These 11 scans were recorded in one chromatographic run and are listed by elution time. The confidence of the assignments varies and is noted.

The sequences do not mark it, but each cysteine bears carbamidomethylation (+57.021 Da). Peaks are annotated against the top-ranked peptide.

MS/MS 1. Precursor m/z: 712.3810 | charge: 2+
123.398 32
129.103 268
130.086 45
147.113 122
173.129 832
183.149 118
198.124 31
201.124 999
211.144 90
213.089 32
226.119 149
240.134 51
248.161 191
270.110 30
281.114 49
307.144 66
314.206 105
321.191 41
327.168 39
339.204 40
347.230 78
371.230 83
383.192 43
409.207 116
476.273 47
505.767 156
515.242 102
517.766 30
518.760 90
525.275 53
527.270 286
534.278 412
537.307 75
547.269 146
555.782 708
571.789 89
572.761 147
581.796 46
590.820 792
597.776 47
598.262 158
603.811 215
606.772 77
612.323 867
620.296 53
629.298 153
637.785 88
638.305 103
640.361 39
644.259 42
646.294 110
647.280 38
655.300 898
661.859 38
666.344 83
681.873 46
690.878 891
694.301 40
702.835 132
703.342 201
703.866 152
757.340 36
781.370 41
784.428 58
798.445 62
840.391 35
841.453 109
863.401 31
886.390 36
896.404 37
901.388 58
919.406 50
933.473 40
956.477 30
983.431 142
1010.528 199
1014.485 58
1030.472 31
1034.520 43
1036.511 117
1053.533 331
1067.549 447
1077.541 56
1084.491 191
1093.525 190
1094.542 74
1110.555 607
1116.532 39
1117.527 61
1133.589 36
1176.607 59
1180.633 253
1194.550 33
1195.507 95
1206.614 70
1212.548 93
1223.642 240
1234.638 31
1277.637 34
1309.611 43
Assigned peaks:
* 129.103 = y1-18
* 130.086 = y1-17
* 147.113 = y1
* 173.129 = a2
* 201.124 = b2
* 213.089 = PD internal
* 248.161 = y2
* 270.110 = GPD internal
* 314.206 = b3
* 347.230 = y3
* 371.230 = b4
* 383.192 = IGPD internal
* 476.273 = y4
* 518.760 = y9-17^2
* 527.270 = y9^2
* 547.269 = y10-17^2
* 555.782 = y10^2
* 603.811 = y11-17^2
* 612.323 = y11^2
* 661.859 = y12^2
* 703.866 = precursor-17^2
* 784.428 = y6
* 841.453 = y7
* 956.477 = y8
* 1036.511 = y9-17
* 1053.533 = y9
* 1077.541 = b10
* 1093.525 = y10-17
* 1110.555 = y10
* 1176.607 = b11
* 1206.614 = y11-17
* 1223.642 = y11
Proposed peptide: TVIGPDGHK[+43.0058]EVTK (confidence 90%)
Monoisotopic mass: 1422.7467 Da; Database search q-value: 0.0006; Organism: Homo sapiens; Measured neutral mass: 1422.747 Da

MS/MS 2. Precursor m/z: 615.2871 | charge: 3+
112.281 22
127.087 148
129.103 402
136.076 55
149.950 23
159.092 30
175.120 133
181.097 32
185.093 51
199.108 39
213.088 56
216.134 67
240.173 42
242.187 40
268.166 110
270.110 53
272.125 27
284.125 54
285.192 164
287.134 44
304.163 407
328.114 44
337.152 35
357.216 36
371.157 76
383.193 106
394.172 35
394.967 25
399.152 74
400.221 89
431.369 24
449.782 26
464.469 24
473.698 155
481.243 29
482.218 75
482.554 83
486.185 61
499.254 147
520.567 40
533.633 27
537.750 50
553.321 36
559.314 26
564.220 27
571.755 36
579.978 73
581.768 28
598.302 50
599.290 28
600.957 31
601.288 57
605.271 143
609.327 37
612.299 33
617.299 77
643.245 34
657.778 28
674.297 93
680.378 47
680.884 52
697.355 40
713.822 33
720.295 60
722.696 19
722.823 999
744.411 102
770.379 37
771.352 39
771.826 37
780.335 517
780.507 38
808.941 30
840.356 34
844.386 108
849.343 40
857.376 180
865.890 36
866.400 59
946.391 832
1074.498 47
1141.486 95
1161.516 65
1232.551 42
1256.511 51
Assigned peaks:
* 159.092 = imm W
* 175.120 = y1
* 185.093 = DP-28 internal
* 213.088 = DP internal
* 216.134 = SK internal
* 268.166 = b2-17
* 284.125 = PDA internal
* 285.192 = b2
* 287.134 = y2-17
* 304.163 = y2
* 328.114 = DPD internal
* 371.157 = PDAS internal
* 383.193 = b3-17
* 399.152 = DPDA internal
* 400.221 = b3
* 473.698 = y7^2
* 482.218 = y12^3
* 482.554 = y12^3 iso1
* 499.254 = PDASK internal
* 537.750 = y8^2
* 605.271 = y4
* 612.299 = b5
* 674.297 = y11^2
* 713.822 = y12-18^2
* 720.295 = y5
* 722.823 = y12^2
* 770.379 = b7
* 771.826 = y13-17^2
* 780.335 = y13^2
* 849.343 = y6
* 857.376 = y14-17^2
* 865.890 = y14^2
* 866.400 = y14^2 iso1
* 946.391 = y7
* 1074.498 = y8
* 1161.516 = y9
* 1232.551 = y10
Proposed peptide: IK[+43.0058]DPDASKPEDWDER (confidence 75%) or [+43.0058]-IKDPDASKPEDWDER (confidence 10%)
Too few site-determining ions to place the modification firmly.
Organism: Homo sapiens; Measured neutral mass: 1842.839 Da

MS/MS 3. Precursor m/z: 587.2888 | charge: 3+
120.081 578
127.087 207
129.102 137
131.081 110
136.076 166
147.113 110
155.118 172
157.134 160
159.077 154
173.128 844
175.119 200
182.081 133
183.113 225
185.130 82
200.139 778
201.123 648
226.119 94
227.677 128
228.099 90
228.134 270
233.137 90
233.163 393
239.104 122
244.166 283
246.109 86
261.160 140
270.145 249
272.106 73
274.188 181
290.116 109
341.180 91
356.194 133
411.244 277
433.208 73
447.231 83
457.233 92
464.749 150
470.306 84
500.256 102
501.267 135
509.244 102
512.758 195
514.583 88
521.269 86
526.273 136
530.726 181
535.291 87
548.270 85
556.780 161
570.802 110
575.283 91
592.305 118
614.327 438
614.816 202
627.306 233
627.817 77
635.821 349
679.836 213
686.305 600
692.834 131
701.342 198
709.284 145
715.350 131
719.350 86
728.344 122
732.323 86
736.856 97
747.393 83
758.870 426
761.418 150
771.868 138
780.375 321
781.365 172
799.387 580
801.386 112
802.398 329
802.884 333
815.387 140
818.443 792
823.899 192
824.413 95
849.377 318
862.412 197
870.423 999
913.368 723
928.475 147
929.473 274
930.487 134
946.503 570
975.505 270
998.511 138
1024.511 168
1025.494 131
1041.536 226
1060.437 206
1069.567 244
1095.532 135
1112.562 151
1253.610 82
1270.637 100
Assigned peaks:
* 131.081 = SA-28 internal
* 157.134 = AI-28 internal
* 159.077 = SA internal
* 173.128 = a2
* 175.119 = y1
* 183.113 = b2-18
* 185.130 = AI internal
* 201.123 = b2
* 228.099 = SSA-18 internal
* 246.109 = SSA internal
* 270.145 = b3-18
* 272.106 = SAM-18 internal
* 274.188 = y2
* 290.116 = SAM internal
* 341.180 = b4-18
* 411.244 = y3
* 509.244 = y4-17
* 512.758 = y8-17^2
* 521.269 = y8^2
* 526.273 = y4
* 548.270 = y9-17^2
* 556.780 = y9^2
* 592.305 = y10^2
* 627.306 = y11-17^2
* 635.821 = y11^2
* 686.305 = y5
* 692.834 = y12-17^2
* 701.342 = y12^2
* 719.350 = b8
* 728.344 = y13-17^2
* 736.856 = y13^2
* 771.868 = y14-17^2
* 780.375 = y14^2
* 799.387 = y6
* 815.387 = y15-17^2
* 823.899 = y15^2
* 870.423 = y7
* 1024.511 = y8-17
* 1041.536 = y8
* 1095.532 = y9-17
* 1112.562 = y9
* 1253.610 = y11-17
* 1270.637 = y11
Proposed peptide: LSSAMSAAK[+43.0058]AICDHVR (confidence 90%)
Monoisotopic mass: 1758.8505 Da; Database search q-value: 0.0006; Organism: Homo sapiens; Measured neutral mass: 1758.845 Da

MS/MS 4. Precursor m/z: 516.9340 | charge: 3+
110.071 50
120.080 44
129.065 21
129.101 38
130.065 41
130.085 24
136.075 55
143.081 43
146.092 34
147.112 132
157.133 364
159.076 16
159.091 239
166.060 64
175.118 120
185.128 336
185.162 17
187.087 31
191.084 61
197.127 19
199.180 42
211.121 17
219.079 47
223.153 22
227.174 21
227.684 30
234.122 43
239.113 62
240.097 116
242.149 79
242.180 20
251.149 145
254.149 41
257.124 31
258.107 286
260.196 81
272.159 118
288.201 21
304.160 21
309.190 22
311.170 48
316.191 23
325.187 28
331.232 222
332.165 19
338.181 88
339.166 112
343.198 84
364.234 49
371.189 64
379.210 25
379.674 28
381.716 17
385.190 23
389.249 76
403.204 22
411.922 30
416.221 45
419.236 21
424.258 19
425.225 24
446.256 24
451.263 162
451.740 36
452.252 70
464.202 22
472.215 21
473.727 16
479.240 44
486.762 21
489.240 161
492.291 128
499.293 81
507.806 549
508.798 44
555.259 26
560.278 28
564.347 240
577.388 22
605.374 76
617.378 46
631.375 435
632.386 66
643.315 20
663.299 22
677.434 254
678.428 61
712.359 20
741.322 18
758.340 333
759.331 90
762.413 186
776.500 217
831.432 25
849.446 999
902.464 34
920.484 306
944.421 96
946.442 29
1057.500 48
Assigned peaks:
* 110.071 = imm H
* 159.091 = imm W
* 175.118 = y1
* 223.153 = a2
* 251.149 = b2
* 304.160 = y2
* 364.234 = b3
* 379.674 = y7^2
* 464.202 = y8-17^2
* 472.215 = y4-17
* 479.240 = y12^3
* 489.240 = y4
* 492.291 = b4
* 560.278 = y5
* 605.374 = b5
* 643.315 = y6
* 741.322 = y7-17
* 758.340 = y7
* 944.421 = y8
* 1057.500 = y9
Proposed peptide: IHLQLWDT[-18.0106]AGQER (confidence 70%) or IHLQLWD[-18.0106]TAGQER (confidence 20%)
Too few site-determining ions to place the modification firmly.
Organism: Homo sapiens; Measured neutral mass: 1547.780 Da

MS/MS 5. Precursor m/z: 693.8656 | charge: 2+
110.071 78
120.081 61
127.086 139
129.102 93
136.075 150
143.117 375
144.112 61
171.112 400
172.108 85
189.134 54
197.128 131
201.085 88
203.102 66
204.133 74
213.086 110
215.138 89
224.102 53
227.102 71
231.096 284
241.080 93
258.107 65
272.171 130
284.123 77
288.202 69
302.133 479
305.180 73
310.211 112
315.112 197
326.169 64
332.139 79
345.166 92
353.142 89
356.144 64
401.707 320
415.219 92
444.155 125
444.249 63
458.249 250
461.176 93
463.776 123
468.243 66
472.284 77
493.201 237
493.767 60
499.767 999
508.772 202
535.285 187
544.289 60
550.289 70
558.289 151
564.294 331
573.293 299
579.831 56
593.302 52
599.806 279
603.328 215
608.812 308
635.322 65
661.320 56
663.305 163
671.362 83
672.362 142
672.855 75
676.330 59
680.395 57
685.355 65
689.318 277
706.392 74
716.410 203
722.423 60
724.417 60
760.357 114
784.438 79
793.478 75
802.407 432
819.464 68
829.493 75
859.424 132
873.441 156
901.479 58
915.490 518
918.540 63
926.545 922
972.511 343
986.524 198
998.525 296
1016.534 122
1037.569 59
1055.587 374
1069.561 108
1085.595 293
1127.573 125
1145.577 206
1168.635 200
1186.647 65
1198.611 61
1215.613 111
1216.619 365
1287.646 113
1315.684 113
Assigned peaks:
* 144.112 = a1
* 272.171 = y2
* 315.112 = b2-17
* 332.139 = b2
* 444.155 = b3-17
* 461.176 = b3
* 463.776 = y8^2
* 472.284 = y4
* 558.289 = b9^2
* 599.806 = y10-17^2
* 603.328 = y5
* 685.355 = precursor-17^2
* 716.410 = y6
* 829.493 = y7
* 926.545 = y8
* 1037.569 = y9-18
* 1055.587 = y9
* 1198.611 = y10-17
* 1215.613 = y10
Proposed peptide: K[+43.0058]CEPIIMTVPR (confidence 90%)
Monoisotopic mass: 1385.7159 Da; Measured neutral mass: 1385.717 Da

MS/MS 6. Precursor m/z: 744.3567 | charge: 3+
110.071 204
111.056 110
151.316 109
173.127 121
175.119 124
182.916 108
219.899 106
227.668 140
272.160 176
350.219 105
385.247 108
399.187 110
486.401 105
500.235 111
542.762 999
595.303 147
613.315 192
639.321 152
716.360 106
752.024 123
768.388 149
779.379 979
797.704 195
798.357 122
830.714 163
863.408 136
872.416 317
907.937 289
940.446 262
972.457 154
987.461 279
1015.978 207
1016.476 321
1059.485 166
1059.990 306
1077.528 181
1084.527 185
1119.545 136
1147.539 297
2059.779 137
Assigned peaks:
* 173.127 = a2
* 175.119 = y1
* 542.762 = y10^2
* 716.360 = y6
* 768.388 = y15^2
* 872.416 = y8-18
* 972.457 = y18^2
* 987.461 = y9
* 1015.978 = y19^2
* 1016.476 = y19^2 iso1
* 1059.485 = y20^2
* 1059.990 = y20^2 iso1
* 1084.527 = y10
* 1119.545 = a11
* 1147.539 = b11
Proposed peptide: ISSEAWPPVGTPPSSESEPVR + a sodium ion in place of a proton (+21.982 Da) (site open) (confidence 40%)
Measured neutral mass: 2230.048 Da

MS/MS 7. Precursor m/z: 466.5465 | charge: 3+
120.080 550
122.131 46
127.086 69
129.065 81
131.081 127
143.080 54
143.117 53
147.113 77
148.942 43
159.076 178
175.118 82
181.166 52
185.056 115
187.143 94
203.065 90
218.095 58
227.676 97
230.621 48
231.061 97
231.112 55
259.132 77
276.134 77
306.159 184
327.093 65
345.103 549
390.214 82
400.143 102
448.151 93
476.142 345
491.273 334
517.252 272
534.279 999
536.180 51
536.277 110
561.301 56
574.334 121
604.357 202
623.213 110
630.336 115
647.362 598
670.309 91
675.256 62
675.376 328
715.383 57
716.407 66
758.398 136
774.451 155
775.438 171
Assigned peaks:
* 120.080 = imm F
* 175.118 = y1
* 203.065 = a2
* 230.621 = y3-17^2
* 231.061 = b2
* 259.132 = y4-17^2
* 276.134 = FQ internal
* 306.159 = y2
* 327.093 = b3-18
* 345.103 = b3
* 448.151 = a4
* 476.142 = b4
* 517.252 = y4-17
* 534.279 = y4
* 623.213 = b5
* 630.336 = y5-17
* 647.362 = y5
* 758.398 = y6-17
Proposed peptide: DDNMFQIGK[+43.0058]MR (confidence 90%)
Monoisotopic mass: 1396.6228 Da; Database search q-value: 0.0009; Organism: Homo sapiens; Measured neutral mass: 1396.618 Da

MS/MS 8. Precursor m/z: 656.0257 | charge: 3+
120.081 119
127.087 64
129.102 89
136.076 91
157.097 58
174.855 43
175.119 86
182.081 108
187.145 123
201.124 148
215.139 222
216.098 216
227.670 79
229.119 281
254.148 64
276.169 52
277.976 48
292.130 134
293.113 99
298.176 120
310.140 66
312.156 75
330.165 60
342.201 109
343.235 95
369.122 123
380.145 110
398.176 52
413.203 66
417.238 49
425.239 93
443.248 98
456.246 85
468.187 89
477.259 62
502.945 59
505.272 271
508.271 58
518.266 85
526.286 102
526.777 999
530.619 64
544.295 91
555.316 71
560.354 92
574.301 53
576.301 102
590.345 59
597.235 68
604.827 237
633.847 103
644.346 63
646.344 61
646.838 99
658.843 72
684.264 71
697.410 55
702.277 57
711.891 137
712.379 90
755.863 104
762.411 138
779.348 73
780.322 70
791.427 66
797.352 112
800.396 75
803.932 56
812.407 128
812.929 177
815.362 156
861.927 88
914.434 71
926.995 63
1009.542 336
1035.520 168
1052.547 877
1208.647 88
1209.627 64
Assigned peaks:
* 129.102 = GV-28 internal
* 157.097 = GV internal
* 175.119 = y1
* 187.145 = IT-28 internal
* 201.124 = a2
* 215.139 = IT internal
* 229.119 = b2
* 254.148 = GVP internal
* 276.169 = y2
* 312.156 = DIT-18 internal
* 330.165 = DIT internal
* 342.201 = b3
* 425.239 = b4-18
* 443.248 = b4
* 518.266 = y8-17^2
* 526.286 = b5-18
* 526.777 = y8^2
* 544.295 = b5
* 560.354 = y4
* 576.301 = y9^2
* 604.827 = y10^2
* 646.344 = y11-18^2
* 646.838 = y11-17^2
* 697.410 = y5
* 711.891 = y12^2
* 762.411 = y13^2
* 803.932 = y14-18^2
* 812.929 = y14^2
* 926.995 = y16^2
* 1035.520 = y8-17
* 1052.547 = y8
* 1208.647 = y10
Proposed peptide: LDITTLTGVPEEHIK[+43.0058]TR (confidence 85%)
Monoisotopic mass: 1965.0531 Da; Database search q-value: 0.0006; Organism: Homo sapiens; Measured neutral mass: 1965.055 Da

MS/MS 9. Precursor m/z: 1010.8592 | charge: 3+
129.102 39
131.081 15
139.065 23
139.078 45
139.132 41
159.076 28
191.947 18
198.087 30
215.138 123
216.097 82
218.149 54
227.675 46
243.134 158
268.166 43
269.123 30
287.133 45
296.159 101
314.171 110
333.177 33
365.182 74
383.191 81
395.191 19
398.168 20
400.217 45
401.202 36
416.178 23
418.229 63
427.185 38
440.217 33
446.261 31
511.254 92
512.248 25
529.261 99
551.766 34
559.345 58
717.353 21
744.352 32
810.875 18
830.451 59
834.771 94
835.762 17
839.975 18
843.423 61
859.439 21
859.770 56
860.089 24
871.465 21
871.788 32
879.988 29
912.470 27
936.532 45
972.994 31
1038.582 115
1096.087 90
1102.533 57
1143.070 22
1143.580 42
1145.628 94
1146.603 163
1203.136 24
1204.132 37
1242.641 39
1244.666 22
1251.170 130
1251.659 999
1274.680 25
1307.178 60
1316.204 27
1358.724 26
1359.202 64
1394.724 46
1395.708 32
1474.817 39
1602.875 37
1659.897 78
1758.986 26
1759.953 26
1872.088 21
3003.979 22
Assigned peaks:
* 129.102 = y1-18
* 131.081 = AS-28 internal
* 159.076 = AS internal
* 198.087 = SQ-18 internal
* 215.138 = a2
* 216.097 = SQ internal
* 218.149 = y2
* 243.134 = b2
* 269.123 = ASQ-18 internal
* 287.133 = ASQ internal
* 296.159 = b3-18
* 314.171 = b3
* 333.177 = y3
* 383.191 = b4-18
* 400.217 = LASQ internal
* 401.202 = b4
* 427.185 = PDVD internal
* 440.217 = QPDV internal
* 446.261 = y4
* 511.254 = b5-18
* 529.261 = b5
* 559.345 = y5
* 830.451 = y16^2
* 871.465 = y17-17^2
* 879.988 = y17^2
* 936.532 = y18^2
* 1038.582 = y20^2
* 1096.087 = y21^2
* 1145.628 = y22^2
* 1146.603 = y10
* 1203.136 = y23^2
* 1251.659 = y24^2
* 1307.178 = y25-17^2
* 1359.202 = y26^2
* 1394.724 = y27^2
* 1474.817 = y13
* 1602.875 = y15
* 1659.897 = y16
Proposed peptide: ELASQPDVDGFLVGGASLKPEFVDIIN[+0.9840]AK (confidence 99%)
Monoisotopic mass: 3029.5597 Da; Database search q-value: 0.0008; Organism: Homo sapiens; Measured neutral mass: 3029.556 Da

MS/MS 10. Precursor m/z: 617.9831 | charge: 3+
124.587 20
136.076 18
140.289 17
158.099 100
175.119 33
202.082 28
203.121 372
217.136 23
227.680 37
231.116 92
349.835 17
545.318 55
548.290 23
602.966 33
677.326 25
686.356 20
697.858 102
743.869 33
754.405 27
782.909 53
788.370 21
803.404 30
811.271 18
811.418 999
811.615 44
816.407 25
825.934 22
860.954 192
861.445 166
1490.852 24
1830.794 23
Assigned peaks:
* 175.119 = y1
* 203.121 = a2
* 231.116 = b2
* 548.290 = y4
* 697.858 = y12^2
* 754.405 = y13^2
* 782.909 = y14^2
* 811.418 = y15^2
* 860.954 = y16^2
Proposed peptide: MVGGIAQIIAAQEEMLR plus a sodium ion in place of a proton (+21.982 Da), site not determined (confidence 40%)
Measured neutral mass: 1850.927 Da

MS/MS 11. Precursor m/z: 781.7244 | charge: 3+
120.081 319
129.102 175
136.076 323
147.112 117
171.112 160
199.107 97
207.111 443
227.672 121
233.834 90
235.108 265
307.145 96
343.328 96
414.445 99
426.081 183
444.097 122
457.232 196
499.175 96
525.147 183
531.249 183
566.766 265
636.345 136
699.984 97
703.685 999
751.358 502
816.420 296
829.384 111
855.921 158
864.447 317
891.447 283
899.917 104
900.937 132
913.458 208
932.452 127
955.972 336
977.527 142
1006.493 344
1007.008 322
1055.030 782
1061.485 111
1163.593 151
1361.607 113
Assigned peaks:
* 129.102 = y1-18
* 136.076 = imm Y
* 147.112 = y1
* 171.112 = AV internal
* 199.107 = PT internal
* 207.111 = a2
* 235.108 = b2
* 636.345 = y6
* 703.685 = y20^3
* 751.358 = y7
* 855.921 = y16^2
* 864.447 = y8
* 891.447 = y17^2
* 955.972 = y18^2
* 977.527 = y9
* 1006.493 = y19^2
* 1055.030 = y20^2
Proposed peptide: YAPTEAQLNAVDALIDSMSLAK with a sodium ion in place of a proton (+21.982 Da) (unlocalised) (confidence 40%)
Measured neutral mass: 2342.151 Da

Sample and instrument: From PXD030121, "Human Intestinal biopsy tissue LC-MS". Species of origin: Homo sapiens. Biopsy ground in liquid nitrogen, TCA/acetone precipitation, urea solubilisation, reduction/alkylation, trypsin digestion; EASY-nLC 1200 nanoflow LC, Orbitrap Exploris 480, label-free. The sample: material: colon biopsy tissue; clinical group: severe ulcerative colitis; treatment: none (no infliximab history). The proteins had been digested by trypsin. How were the spectra acquired? On Orbitrap Exploris 480, using HCD.